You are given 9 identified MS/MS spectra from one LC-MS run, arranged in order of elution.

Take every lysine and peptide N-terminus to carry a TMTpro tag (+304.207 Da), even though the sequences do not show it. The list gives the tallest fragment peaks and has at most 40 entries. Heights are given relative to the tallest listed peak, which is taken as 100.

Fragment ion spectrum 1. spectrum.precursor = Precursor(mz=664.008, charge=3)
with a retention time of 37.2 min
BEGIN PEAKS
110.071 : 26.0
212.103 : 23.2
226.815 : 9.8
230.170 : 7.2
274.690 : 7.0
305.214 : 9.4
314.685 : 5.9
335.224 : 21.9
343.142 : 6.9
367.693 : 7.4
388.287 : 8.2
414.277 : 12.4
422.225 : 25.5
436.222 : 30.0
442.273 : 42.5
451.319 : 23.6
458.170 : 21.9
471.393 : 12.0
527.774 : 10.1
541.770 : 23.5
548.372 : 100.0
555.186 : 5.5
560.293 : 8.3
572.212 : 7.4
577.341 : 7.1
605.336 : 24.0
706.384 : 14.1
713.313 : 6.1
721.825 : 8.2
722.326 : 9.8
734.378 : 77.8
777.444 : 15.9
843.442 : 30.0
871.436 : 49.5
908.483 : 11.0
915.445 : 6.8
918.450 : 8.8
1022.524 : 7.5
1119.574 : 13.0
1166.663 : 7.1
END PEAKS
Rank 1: HYEHPNMDNPK
ID confidence: very strong
Formula: C75[13C]14H134N20[15N]4O25S
Order not fixed by the main ion series: D8-N9
Explained peaks: imm. H = 110.071; int PN = 212.103; y2++ = 274.690; intact tag = 305.214; int PNM = 343.142; b3++ = 367.693; a1 = 414.277; b4++ = 436.222; b1 = 442.273; y1 = 451.319; int PNMD = 458.170; b6++ = 541.770; y2 = 548.372; y7++ = 560.293; int PNMDN = 572.212; a2 = 577.341; b2 = 605.336; a3 = 706.384; b9-NH3++ = 713.313; b9++ = 721.825; b9++ isotope = 722.326; b3 = 734.378; y4 = 777.444; a4 = 843.442; b4 = 871.436; y5 = 908.483; y6 = 1022.524; y7 = 1119.574

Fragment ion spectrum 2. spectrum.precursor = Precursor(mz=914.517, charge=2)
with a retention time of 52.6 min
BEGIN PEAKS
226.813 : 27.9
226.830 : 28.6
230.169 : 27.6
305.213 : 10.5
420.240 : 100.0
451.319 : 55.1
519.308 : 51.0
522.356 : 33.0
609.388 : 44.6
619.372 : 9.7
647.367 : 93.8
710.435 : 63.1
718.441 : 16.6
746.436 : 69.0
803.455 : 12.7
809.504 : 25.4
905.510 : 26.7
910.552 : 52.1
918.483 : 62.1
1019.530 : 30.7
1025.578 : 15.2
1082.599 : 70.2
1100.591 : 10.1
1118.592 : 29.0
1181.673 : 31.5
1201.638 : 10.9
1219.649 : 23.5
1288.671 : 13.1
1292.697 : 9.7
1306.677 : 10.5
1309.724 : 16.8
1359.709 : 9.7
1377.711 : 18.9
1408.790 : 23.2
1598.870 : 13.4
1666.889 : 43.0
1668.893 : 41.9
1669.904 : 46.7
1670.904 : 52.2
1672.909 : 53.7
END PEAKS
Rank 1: DVQVGDTVTSAK
ID confidence: very strong
Formula: C66[13C]14H136N16[15N]4O27
Order not fixed by the main ion series: none
Explained peaks: intact tag = 305.213; b1 = 420.240; y1 = 451.319; b2 = 519.308; y2 = 522.356; y3 = 609.388; a3 = 619.372; b3 = 647.367; y4 = 710.435; a4 = 718.441; b4 = 746.436; b5 = 803.455; y5 = 809.504; precursor-H2O++ = 905.510; y6 = 910.552; b6 = 918.483; b7 = 1019.530; y7 = 1025.578; y8 = 1082.599; b8-H2O = 1100.591; b8 = 1118.592; y9 = 1181.673; b9-H2O = 1201.638; b9 = 1219.649; b10-H2O = 1288.671; y10-NH3 = 1292.697; b10 = 1306.677; y10 = 1309.724; b11-H2O = 1359.709; b11 = 1377.711; y11 = 1408.790

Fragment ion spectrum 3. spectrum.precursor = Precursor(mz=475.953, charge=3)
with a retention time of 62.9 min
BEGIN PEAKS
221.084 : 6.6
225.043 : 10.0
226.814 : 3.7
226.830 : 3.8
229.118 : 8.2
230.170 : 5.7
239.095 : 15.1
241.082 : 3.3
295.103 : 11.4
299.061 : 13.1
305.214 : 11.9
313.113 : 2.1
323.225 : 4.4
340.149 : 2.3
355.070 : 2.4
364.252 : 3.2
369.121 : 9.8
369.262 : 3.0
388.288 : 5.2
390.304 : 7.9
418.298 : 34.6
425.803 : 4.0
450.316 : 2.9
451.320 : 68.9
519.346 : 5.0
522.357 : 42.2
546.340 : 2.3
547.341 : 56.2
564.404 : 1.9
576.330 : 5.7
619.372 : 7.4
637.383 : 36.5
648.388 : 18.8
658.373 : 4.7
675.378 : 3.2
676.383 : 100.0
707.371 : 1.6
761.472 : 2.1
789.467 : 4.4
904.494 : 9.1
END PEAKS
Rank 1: LEELDAK
ID confidence: very strong
Formula: C51[13C]14H110N10[15N]4O20
Order not fixed by the main ion series: none
Explained peaks: int LD = 229.118; intact tag = 305.214; a1 = 390.304; b1 = 418.298; y1 = 451.320; a2 = 519.346; y2 = 522.357; b2 = 547.341; y3-H2O = 619.372; y3 = 637.383; a3 = 648.388; b3-H2O = 658.373; b3 = 676.383; a4 = 761.472; b4 = 789.467; b5 = 904.494

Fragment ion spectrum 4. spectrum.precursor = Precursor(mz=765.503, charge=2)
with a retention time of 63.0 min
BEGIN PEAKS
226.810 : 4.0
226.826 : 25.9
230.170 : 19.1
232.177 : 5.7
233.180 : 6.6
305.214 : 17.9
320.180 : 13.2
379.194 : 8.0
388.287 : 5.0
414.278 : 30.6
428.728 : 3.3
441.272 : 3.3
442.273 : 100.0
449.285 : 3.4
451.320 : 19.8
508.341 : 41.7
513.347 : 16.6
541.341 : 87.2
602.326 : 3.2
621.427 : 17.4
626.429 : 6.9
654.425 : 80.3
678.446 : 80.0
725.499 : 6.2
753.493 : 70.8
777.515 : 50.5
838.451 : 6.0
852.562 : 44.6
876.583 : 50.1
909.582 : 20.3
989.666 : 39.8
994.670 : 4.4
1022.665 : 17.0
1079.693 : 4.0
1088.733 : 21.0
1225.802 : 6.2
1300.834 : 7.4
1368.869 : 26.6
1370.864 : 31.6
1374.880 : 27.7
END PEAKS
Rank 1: HVIVVGLGK
ID confidence: very strong
Formula: C59[13C]14H126N14[15N]4O16
Order not fixed by the main ion series: none
Explained peaks: intact tag = 305.214; a1 = 414.278; b1 = 442.273; y1 = 451.320; y2 = 508.341; a2 = 513.347; b2 = 541.341; y3 = 621.427; a3 = 626.429; b3 = 654.425; y4 = 678.446; a4 = 725.499; b4 = 753.493; y5 = 777.515; b5 = 852.562; y6 = 876.583; b6 = 909.582; y7 = 989.666; a7 = 994.670; b7 = 1022.665; b8 = 1079.693; y8 = 1088.733

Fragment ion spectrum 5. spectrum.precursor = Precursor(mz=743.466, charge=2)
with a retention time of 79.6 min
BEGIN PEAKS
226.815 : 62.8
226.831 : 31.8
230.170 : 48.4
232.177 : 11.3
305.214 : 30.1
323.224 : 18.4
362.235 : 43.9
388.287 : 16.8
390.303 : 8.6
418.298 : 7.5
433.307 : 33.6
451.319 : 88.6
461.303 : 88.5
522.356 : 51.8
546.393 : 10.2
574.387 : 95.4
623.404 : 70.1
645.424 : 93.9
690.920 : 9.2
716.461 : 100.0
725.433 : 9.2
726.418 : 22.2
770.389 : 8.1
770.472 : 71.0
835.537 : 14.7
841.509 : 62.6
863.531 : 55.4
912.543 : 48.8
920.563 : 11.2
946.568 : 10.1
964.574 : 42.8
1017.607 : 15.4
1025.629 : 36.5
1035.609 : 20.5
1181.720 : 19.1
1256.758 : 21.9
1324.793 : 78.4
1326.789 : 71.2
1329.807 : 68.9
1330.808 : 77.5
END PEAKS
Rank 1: GVLAAFTAK
ID confidence: very strong
Formula: C57[13C]14H118N12[15N]4O17
Order not fixed by the main ion series: none
Explained peaks: intact tag = 305.214; b1 = 362.235; a2 = 433.307; y1 = 451.319; b2 = 461.303; y2 = 522.356; a3 = 546.393; b3 = 574.387; y3 = 623.404; b4 = 645.424; b5 = 716.461; y4 = 770.472; a6 = 835.537; y5 = 841.509; b6 = 863.531; y6 = 912.543; b7-H2O = 946.568; b7 = 964.574; b8-H2O = 1017.607; y7 = 1025.629; b8 = 1035.609

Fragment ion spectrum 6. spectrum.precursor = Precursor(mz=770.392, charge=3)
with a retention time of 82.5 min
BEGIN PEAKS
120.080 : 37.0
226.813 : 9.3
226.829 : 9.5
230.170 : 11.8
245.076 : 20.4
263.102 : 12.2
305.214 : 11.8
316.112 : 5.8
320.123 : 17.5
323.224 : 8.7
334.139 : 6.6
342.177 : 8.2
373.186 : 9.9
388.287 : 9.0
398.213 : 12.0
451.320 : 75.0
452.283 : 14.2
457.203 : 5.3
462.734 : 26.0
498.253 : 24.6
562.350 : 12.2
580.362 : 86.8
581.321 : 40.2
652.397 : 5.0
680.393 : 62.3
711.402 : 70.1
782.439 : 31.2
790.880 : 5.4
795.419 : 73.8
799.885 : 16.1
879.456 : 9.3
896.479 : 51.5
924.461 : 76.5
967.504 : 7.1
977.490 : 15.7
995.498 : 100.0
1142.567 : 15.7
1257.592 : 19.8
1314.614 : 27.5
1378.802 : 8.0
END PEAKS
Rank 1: FEVDEAFDGVNAMEK
ID confidence: very strong
Formula: C90[13C]14H159N19[15N]4O33S
Order not fixed by the main ion series: none
Explained peaks: imm. F = 120.080; int DE = 245.076; int FD = 263.102; intact tag = 305.214; int DEA = 316.112; int FDG = 320.123; int AFD = 334.139; int GVNA = 342.177; y1 = 451.320; b1 = 452.283; y2-H2O = 562.350; y2 = 580.362; b2 = 581.321; a3 = 652.397; b3 = 680.393; y3 = 711.402; y4 = 782.439; b4 = 795.419; y5-NH3 = 879.456; y5 = 896.479; b5 = 924.461; a6 = 967.504; b6-H2O = 977.490; b6 = 995.498; b7 = 1142.567; b8 = 1257.592; b9 = 1314.614

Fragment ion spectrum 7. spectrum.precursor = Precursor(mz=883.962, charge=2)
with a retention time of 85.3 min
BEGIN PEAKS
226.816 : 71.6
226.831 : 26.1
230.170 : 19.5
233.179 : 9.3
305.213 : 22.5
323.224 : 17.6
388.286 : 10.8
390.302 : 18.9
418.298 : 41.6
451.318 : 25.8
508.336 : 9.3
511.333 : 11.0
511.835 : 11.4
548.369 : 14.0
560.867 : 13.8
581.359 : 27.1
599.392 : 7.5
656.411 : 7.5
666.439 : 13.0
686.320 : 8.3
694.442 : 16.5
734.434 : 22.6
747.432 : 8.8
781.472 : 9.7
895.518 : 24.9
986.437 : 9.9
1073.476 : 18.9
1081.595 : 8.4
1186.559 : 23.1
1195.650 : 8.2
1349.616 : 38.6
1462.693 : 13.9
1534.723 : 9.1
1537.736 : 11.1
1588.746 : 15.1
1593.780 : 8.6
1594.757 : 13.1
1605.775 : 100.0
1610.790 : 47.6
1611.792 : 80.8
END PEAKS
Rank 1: LYLSNWNYFSR
ID confidence: very strong
Formula: C78[13C]7H120N18[15N]2O21
Order not fixed by the main ion series: Y8-R11
Explained peaks: intact tag = 305.213; a1 = 390.302; b1 = 418.298; b2 = 581.359; a3 = 666.439; y5 = 686.320; b3 = 694.442; b4 = 781.472; b5 = 895.518; y7 = 986.437; y8 = 1073.476; b6 = 1081.595; y9 = 1186.559; b7 = 1195.650; y10 = 1349.616

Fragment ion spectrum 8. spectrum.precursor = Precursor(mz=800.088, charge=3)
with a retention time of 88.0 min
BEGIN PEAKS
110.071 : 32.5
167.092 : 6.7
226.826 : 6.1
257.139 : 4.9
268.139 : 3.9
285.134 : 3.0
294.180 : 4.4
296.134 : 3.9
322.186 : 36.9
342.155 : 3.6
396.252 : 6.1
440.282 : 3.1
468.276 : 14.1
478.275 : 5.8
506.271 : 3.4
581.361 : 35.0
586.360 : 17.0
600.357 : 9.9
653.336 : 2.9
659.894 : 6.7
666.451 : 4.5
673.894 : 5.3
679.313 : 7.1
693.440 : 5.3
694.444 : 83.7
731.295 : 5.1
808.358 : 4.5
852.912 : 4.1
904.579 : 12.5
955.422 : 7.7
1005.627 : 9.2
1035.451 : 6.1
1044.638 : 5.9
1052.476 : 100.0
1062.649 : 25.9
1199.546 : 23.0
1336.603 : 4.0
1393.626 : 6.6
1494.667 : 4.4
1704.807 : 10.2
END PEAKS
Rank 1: YLLPLTGHFPFEQNDFR
ID confidence: very strong
Formula: C108[13C]7H165N25[15N]2O29
Order not fixed by the main ion series: P4-L5, Q13-D15, F16-R17
Explained peaks: imm. H = 110.071; int HF-CO = 257.139; int HF = 285.134; int TGH = 296.134; y2 = 322.186; int GHF = 342.155; a1 = 440.282; b1 = 468.276; int PLTGH = 506.271; b2 = 581.361; b8++ = 600.357; int PLTGHF = 653.336; a3 = 666.451; b9++ = 673.894; y5 = 679.313; b3 = 694.444; int PFEQND = 731.295; y6 = 808.358; y14++ = 852.912; b5 = 904.579; y7 = 955.422; b6 = 1005.627; y8-NH3 = 1035.451; b7-H2O = 1044.638; y8 = 1052.476; b7 = 1062.649; y9 = 1199.546; y10 = 1336.603; y11 = 1393.626; y12 = 1494.667; y14 = 1704.807

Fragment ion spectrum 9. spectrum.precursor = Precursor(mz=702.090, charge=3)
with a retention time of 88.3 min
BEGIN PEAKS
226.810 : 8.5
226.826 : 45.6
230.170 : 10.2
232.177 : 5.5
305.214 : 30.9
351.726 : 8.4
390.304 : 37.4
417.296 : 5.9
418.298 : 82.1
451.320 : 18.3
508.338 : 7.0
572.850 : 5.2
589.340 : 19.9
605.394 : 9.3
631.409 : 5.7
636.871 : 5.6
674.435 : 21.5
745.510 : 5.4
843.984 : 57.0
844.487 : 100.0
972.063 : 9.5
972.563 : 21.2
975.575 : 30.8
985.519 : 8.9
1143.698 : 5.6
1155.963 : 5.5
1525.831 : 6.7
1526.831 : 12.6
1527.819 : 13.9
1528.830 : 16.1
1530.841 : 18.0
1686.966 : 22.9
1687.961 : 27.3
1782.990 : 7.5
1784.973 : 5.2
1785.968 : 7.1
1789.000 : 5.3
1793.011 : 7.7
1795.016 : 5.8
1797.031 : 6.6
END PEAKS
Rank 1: IPGFLEWVRPPGK
ID confidence: very strong
Formula: C89[13C]14H160N20[15N]4O22
Order not fixed by the main ion series: P2-L5, W7-R9
Explained peaks: intact tag = 305.214; y4++ = 351.726; a1 = 390.304; b1 = 418.298; y1 = 451.320; y2 = 508.338; y3 = 605.394; y8++ = 636.871; y12++ = 843.984; y12++ isotope = 844.487; y7 = 1143.698; y12 = 1686.966; y12 isotope = 1687.961

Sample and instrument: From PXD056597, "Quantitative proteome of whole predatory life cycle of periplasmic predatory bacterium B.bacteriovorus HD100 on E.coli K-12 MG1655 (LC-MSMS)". Sample from Bdellovibrio bacteriovorus HD100. The enzyme used for digestion was trypsin. The peptides were measured on Orbitrap Fusion Lumos.